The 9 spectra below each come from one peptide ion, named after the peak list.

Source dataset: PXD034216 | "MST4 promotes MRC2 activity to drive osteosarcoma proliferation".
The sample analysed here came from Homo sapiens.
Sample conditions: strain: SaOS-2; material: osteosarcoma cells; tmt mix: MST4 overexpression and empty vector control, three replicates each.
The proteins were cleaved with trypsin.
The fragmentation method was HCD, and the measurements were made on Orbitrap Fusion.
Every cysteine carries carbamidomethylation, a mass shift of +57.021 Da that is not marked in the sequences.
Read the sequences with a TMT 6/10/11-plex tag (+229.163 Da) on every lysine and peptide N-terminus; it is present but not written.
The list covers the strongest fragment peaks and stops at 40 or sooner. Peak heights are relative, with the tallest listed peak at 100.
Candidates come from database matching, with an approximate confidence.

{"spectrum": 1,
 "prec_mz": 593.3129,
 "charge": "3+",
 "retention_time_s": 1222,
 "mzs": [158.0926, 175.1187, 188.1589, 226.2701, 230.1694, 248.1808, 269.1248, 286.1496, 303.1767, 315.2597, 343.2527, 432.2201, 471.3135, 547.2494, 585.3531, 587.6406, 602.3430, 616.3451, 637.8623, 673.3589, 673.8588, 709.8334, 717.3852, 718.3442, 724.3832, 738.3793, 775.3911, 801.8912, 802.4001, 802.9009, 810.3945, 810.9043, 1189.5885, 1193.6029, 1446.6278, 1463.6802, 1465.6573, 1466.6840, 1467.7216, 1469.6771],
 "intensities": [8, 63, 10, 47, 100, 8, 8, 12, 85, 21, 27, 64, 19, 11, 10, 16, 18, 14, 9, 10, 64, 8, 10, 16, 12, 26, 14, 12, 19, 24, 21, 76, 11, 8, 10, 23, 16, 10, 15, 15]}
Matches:
  LQNCKEDEQR (prob. 99%)
Formula: C67[13C]8H126N20[15N]2O25S
Neutral mass: 1776.917 Da
Residues the ladder does not order: C4-E6
Marked peaks: y(1)-NH3 at 158.0926, y(1) at 175.1187, cleaved tag at 230.1694, y(2)-NH3 at 286.1496, y(2) at 303.1767, a(1) at 315.2597, b(1) at 343.2527, y(3) at 432.2201, b(2) at 471.3135, y(4) at 547.2494, b(3) at 585.3531, prec-NH3^3 at 587.6406, b(6)^2 at 616.3451, b(7)^2 at 673.8588, y(9)-NH3^2 at 709.8334, y(9)^2 at 718.3442, b(8)^2 at 738.3793, b(9)^2 at 802.4001, b(9)^2 13C at 802.9009

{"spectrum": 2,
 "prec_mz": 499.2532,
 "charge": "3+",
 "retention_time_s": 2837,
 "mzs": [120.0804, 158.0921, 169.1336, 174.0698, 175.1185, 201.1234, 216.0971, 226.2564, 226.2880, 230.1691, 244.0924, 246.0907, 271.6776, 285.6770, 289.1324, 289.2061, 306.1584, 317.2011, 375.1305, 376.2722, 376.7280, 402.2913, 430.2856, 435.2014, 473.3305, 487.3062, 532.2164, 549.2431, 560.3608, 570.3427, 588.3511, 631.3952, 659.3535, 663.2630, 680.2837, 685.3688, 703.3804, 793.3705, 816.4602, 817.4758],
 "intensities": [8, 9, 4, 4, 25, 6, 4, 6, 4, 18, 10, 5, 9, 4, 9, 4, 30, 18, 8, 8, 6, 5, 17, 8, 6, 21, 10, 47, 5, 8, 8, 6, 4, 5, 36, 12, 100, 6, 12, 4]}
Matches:
  SLGTDLMNEMR (prob. 99%)
Formula: C58[13C]4H107N16[15N]O21S2
Neutral mass: 1494.738 Da
Residues the ladder does not order: none
Marked peaks: y(1)-NH3 at 158.0921, y(1) at 175.1185, NE-CO internal at 216.0971, cleaved tag at 230.1691, NE internal at 244.0924, MN internal at 246.0907, y(2)-NH3 at 289.1324, a(1) at 289.2061, y(2) at 306.1584, b(1) at 317.2011, MNE internal at 375.1305, a(2) at 402.2913, b(2) at 430.2856, y(3) at 435.2014, b(3) at 487.3062, y(4)-NH3 at 532.2164, y(4) at 549.2431, a(4) at 560.3608, b(4)-H2O at 570.3427, b(4) at 588.3511, y(5)-NH3 at 663.2630, y(5) at 680.2837, b(5)-H2O at 685.3688, b(5) at 703.3804, y(6) at 793.3705, b(6) at 816.4602

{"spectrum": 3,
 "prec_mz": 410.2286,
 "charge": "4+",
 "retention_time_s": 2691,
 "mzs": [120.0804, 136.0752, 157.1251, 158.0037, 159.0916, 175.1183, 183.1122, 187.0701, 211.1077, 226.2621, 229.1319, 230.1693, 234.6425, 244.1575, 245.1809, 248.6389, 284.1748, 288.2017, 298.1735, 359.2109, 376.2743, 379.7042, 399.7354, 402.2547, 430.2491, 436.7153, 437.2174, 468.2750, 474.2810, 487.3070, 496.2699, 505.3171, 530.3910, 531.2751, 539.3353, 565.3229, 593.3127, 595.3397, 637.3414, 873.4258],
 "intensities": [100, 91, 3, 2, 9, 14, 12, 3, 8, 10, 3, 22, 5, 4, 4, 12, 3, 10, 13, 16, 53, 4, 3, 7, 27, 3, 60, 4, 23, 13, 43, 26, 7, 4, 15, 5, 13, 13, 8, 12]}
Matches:
  EHVYDLFEK (prob. 99%)
Formula: C71[13C]8H118N14[15N]2O21
Neutral mass: 1636.885 Da
Residues the ladder does not order: L6-F7
Marked peaks: imm(F) at 120.0804, imm(Y) at 136.0752, cleaved tag at 230.1693, y(2)-H2O^2 at 244.1575, b(2)^2 at 248.6389, b(3)^2 at 298.1735, b(1) at 359.2109, y(1) at 376.2743, b(4)^2 at 379.7042, b(5)^2 at 437.2174, a(2) at 468.2750, y(2)-H2O at 487.3070, b(2) at 496.2699, y(2) at 505.3171, b(3) at 595.3397, b(5) at 873.4258

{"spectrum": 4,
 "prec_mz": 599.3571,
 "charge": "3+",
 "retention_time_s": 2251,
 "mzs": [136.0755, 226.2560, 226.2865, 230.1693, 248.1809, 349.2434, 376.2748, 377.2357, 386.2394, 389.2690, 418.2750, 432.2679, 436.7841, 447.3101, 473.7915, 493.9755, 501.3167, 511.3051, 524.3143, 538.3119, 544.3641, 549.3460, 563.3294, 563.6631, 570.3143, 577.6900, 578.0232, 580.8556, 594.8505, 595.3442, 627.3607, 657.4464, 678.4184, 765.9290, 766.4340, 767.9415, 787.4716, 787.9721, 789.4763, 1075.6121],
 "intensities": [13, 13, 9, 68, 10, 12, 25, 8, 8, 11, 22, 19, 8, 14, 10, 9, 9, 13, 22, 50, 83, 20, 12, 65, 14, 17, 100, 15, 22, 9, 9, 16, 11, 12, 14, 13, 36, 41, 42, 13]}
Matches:
  FKEM(+15.99)ELPAK (prob. 99%)
Formula: C74[13C]12H141N14[15N]3O21S
Neutral mass: 1795.049 Da
Residues the ladder does not order: K2-E3, M4-E5
Marked peaks: cleaved tag at 230.1693, a(1) at 349.2434, y(1) at 376.2748, b(1) at 377.2357, b(3)^2 at 432.2679, y(2) at 447.3101, y(3) at 544.3641, b(5)^2 at 570.3143, prec-CH4SO^3 at 578.0232, y(4) at 657.4464, b(5)-CH4SO at 1075.6121

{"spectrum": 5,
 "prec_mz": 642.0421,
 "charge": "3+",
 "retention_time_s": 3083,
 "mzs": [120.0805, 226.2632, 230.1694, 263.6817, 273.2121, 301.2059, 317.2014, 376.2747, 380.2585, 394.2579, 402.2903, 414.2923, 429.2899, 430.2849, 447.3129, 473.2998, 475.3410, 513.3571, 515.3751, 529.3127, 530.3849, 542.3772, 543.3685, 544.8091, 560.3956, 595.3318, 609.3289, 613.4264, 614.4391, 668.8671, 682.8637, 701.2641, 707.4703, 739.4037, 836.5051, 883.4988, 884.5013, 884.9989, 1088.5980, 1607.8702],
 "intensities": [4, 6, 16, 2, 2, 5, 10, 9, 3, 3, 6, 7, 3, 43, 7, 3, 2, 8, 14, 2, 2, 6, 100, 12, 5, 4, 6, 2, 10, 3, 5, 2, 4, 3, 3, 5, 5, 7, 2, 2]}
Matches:
  AKEWDEFLAK (prob. 99%)
Formula: C82[13C]12H145N16[15N]3O23
Neutral mass: 1923.104 Da
Residues the ladder does not order: K2-E3, W4-D5
Marked peaks: imm(F) at 120.0805, cleaved tag at 230.1694, a(1) at 273.2121, b(1) at 301.2059, y(1) at 376.2747, b(3)^2 at 394.2579, y(2)-NH3 at 430.2849, y(2) at 447.3129, y(3)-NH3 at 543.3685, b(5)^2 at 544.8091, y(3) at 560.3956, b(6)^2 at 609.3289, b(7)^2 at 682.8637, y(4) at 707.4703, b(8)^2 at 739.4037, y(5) at 836.5051

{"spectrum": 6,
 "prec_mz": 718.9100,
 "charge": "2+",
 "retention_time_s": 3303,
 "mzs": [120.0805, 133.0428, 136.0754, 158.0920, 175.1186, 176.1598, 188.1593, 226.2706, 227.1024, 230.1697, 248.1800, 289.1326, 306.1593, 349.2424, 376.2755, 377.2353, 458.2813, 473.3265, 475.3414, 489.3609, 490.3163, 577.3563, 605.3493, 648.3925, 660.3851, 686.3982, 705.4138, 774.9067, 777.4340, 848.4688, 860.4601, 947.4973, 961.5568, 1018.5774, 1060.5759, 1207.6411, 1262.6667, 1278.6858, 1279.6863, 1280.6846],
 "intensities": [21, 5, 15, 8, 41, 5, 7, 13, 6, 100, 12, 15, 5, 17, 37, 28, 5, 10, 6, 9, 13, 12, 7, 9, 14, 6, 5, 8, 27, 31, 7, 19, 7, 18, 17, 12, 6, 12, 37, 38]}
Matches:
  FLSAEAIGIMR (prob. 99%)
Formula: C62[13C]4H110N15[15N]O17S
Neutral mass: 1435.805 Da
Residues the ladder does not order: none
Marked peaks: imm(F) at 120.0805, y(1)-NH3 at 158.0920, y(1) at 175.1186, cleaved tag at 230.1697, y(2)-NH3 at 289.1326, y(2) at 306.1593, a(1) at 349.2424, b(1) at 377.2353, b(2) at 490.3163, b(3) at 577.3563, b(4) at 648.3925, y(6) at 660.3851, b(5) at 777.4340, b(6) at 848.4688, y(8) at 860.4601, y(9) at 947.4973, b(7) at 961.5568, b(8) at 1018.5774, y(10) at 1060.5759

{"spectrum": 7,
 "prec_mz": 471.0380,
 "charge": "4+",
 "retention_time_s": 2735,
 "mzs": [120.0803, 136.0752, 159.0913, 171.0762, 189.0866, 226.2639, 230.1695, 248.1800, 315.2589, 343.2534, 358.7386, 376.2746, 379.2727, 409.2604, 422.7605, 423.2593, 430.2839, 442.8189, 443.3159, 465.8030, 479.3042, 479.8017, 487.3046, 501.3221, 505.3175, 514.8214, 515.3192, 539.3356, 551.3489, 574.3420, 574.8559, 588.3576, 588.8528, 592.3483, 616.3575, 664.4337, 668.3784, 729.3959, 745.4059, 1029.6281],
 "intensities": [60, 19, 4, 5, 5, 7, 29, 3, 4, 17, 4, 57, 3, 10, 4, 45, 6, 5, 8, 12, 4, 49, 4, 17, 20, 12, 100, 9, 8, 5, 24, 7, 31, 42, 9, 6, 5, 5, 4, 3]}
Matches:
  EKEIAFLSEK (prob. 99%)
Formula: C78[13C]12H148N15[15N]3O24
Neutral mass: 1880.123 Da
Residues the ladder does not order: E1-K2
Marked peaks: imm(F) at 120.0803, cleaved tag at 230.1695, b(2)^2 at 358.7386, y(1) at 376.2746, b(3)^2 at 423.2593, b(4)^2 at 479.8017, y(2)-H2O at 487.3046, y(2) at 505.3175, b(5)^2 at 515.3192, y(3)-H2O at 574.3420, b(6)^2 at 588.8528, y(3) at 592.3483, b(5) at 1029.6281

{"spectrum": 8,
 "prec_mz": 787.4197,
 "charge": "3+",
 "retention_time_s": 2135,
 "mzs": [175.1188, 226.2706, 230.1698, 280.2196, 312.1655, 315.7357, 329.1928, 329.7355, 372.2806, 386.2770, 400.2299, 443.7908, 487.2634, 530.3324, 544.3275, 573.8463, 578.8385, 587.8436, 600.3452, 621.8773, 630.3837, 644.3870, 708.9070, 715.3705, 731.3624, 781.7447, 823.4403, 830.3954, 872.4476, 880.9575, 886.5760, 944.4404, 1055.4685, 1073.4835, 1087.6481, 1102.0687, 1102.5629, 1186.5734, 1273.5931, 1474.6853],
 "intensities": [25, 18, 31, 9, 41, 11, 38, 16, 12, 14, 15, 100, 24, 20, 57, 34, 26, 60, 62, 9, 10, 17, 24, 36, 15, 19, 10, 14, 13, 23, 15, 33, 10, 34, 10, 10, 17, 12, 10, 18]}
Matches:
  KALDSNSLENDDLSAPGR (prob. 99%)
Formula: C93[13C]8H168N26[15N]2O36
Neutral mass: 2359.237 Da
Residues the ladder does not order: K1-A2, S5-N6, P16-G17
Marked peaks: y(1) at 175.1188, cleaved tag at 230.1698, y(3)-NH3 at 312.1655, y(3) at 329.1928, b(2)^2 at 329.7355, b(3)^2 at 386.2770, y(4) at 400.2299, b(4)^2 at 443.7908, y(5) at 487.2634, b(6)^2 at 544.3275, b(7)-H2O^2 at 578.8385, b(7)^2 at 587.8436, y(6) at 600.3452, b(8)^2 at 644.3870, b(9)^2 at 708.9070, y(7) at 715.3705, prec-NH3^3 at 781.7447, b(11)^2 at 823.4403, y(8) at 830.3954, b(12)-NH3^2 at 872.4476, b(12)^2 at 880.9575, b(4) at 886.5760, y(9) at 944.4404, y(10)-H2O at 1055.4685, y(10) at 1073.4835, b(6) at 1087.6481, y(11) at 1186.5734, y(12) at 1273.5931, y(14) at 1474.6853

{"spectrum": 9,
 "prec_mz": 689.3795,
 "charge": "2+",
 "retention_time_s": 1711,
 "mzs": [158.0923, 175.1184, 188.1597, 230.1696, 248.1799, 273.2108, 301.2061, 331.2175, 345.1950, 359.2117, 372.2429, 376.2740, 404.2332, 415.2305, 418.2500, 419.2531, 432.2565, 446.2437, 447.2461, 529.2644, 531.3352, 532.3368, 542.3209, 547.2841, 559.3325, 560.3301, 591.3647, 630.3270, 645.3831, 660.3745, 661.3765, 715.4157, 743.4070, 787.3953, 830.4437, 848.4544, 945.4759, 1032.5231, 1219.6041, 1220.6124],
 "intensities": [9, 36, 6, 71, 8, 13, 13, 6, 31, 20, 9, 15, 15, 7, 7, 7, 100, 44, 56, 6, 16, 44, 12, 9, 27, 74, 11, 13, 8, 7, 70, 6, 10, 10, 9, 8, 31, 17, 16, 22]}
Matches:
  AAWNDSQK (prob. 90%)
Formula: C55[13C]8H98N14[15N]2O18
Neutral mass: 1376.744 Da
Residues the ladder does not order: W3-D5, S6-Q7
Marked peaks: cleaved tag at 230.1696, a(1) at 273.2108, b(1) at 301.2061, b(2) at 372.2429, y(1) at 376.2740, y(3) at 591.3647, b(5) at 787.3953